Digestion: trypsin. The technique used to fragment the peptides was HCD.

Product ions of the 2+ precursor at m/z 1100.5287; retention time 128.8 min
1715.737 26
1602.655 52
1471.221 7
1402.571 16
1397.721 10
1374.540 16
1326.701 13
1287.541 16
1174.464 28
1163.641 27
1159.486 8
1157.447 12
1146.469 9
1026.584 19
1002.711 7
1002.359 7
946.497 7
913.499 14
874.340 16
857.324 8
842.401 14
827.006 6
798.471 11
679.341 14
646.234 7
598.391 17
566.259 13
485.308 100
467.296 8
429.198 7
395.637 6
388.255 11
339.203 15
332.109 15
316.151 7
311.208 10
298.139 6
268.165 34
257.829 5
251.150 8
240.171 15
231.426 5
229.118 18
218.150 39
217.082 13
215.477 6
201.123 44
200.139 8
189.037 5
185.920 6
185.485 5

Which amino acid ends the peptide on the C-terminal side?
K, that is, lysine.

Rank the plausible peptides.
DISEDENAYHLDAELPGIAK, 99%

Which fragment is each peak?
{"y2-H2O": 200.139, "a2": 201.123, "int SE": 217.082, "y2": 218.150, "b2": 229.118, "int HL": 251.150, "int LPG": 268.165, "b3-H2O": 298.139, "b3": 316.151, "int SED": 332.109, "int PGIA": 339.203, "y4": 388.255, "int LDAE": 429.198, "y5": 485.308, "y6": 598.391, "y8": 798.471, "b8": 874.340, "y9": 913.499, "y10": 1026.584, "a10": 1146.469, "b10-NH3": 1157.447, "y11": 1163.641, "b10": 1174.464, "b11": 1287.541, "y12": 1326.701, "b12": 1402.571, "b14": 1602.655, "b15": 1715.737}

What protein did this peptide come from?
Heat shock protein, HSP20 family (CT0644, Q8KEP2), residues 31 to 50.

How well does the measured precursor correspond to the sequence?
The deviation from the calculated m/z of 1100.5239 is +4.4 ppm.

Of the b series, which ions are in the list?
b2, b3, b8, b10, b11, b12, b14 and b15.

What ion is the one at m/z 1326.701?
The ion y12 gives the peak at m/z 1326.701; it corresponds to the last 12 residues (YHLDAELPGIAK), charge 1+.